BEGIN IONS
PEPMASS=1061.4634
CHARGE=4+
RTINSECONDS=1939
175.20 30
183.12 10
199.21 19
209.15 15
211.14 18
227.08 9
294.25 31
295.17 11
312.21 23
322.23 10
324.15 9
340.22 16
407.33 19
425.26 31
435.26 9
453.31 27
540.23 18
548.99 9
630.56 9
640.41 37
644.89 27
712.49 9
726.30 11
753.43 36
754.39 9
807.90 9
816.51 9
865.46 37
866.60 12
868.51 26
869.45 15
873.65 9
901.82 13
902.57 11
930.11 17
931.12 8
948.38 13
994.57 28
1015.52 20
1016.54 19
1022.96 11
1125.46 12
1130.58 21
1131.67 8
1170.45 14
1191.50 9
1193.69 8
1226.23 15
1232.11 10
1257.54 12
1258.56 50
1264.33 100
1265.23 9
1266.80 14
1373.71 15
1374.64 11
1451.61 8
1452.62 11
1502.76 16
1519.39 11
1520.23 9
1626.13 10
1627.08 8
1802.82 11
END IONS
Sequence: EPLLPPDDDTRDNVYYYDEEGGGEEDQDFDLSQLHR isolated at M+1 (confidence 75%); or EPLLPPDDDTRDN[+0.9840]VYYYDEEGGGEEDQDFDLSQLHR (confidence 10%)
Protein: Cadherin-1 (Cdh1, P09803)
Protein positions: 741-776
Taxon: Mus musculus
Observed mass: 4241.824 Da (M+1 peak)
Annotated peaks for the first candidate: 175.20: y1; 199.21: a2; 209.15: b2-H2O; 227.08: b2; 294.25: y2-H2O; 312.21: y2; 322.23: b3-H2O; 340.22: b3; 407.33: y3-H2O; 425.26: y3; 435.26: b4-H2O; 453.31: b4; 640.41: y5; 726.30: y19 3+; 753.43: y6; 754.39: y6 isotope; 816.51: y13 2+; 868.51: y7; 869.45: y7 isotope; 873.65: y15 2+; 1015.52: y8; 1130.58: y9; 1131.67: y9 isotope; 1170.45: y20 2+; 1258.56: y10; 1264.33: y32 3+; 1373.71: y11; 1374.64: y11 isotope; 1502.76: y12; 1626.13: y27 2+; 1802.82: y16

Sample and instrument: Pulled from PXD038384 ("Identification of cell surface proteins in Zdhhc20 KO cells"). The sample is from Mus musculus. Experimental condition: material: pancreatic cancer cells; genotype: wild type (parental); extract: cell surface biotinylation enrichment. Enzyme used for proteolysis: trypsin. The peptide ions were fragmented by HCD; the mass spectrometer was Orbitrap Fusion Lumos. Fragment masses are of low resolution, good to about 0.5 m/z.